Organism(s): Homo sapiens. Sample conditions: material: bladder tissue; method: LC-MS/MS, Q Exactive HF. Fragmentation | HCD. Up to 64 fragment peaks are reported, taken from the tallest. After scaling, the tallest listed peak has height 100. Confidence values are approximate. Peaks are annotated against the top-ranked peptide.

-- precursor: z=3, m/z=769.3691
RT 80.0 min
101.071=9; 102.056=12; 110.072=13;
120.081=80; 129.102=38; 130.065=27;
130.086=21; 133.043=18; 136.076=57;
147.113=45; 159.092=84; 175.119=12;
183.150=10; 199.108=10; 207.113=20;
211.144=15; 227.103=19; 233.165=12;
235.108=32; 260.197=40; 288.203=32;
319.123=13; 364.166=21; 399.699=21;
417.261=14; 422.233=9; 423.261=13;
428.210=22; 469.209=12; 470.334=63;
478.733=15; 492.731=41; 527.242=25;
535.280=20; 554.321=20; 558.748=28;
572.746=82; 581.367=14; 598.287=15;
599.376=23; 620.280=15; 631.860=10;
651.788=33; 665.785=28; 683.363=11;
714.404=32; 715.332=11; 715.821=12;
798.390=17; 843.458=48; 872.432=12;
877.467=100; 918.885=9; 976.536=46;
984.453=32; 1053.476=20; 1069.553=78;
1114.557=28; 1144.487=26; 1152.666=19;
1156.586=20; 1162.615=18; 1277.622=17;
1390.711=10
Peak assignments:
147.113	y1
260.197	y2
470.334	y4
599.376	y5
714.404	y6
877.467	y7
976.536	y8
1162.615	y9
417.261	b3
554.321	b4
683.363	b5
798.390	b6
399.699	b6^2
428.210	b7^2
984.453	b8
492.731	b8^2
1144.487	b9
572.746	b9^2
665.785	b10^2
918.885	b14^2
129.102	y1-18
130.086	y1-17
581.367	y5-18
183.150	PL-28 internal
199.108	EP-28 internal
211.144	PL internal
227.103	EP internal
102.056	E immonium
110.072	H immonium
120.081	F immonium
133.043	C(cam) immonium
136.076	Y immonium
159.092	W immonium
Candidate sequences: {"RLFHEDGEC[Carbamidomethyl]WVYDEPLLK": "near certain"}
Calculated monoisotopic mass: 2305.0838 Da
Precursor error: +0.7 ppm
Cleavages seen: 14 of 17
Protein: Oxysterol-binding protein-related protein 9 (OSBPL9, Q96SU4)
Measured neutral mass: 2305.085 Da
Residues the ladder does not order: R1-F3, P15-L16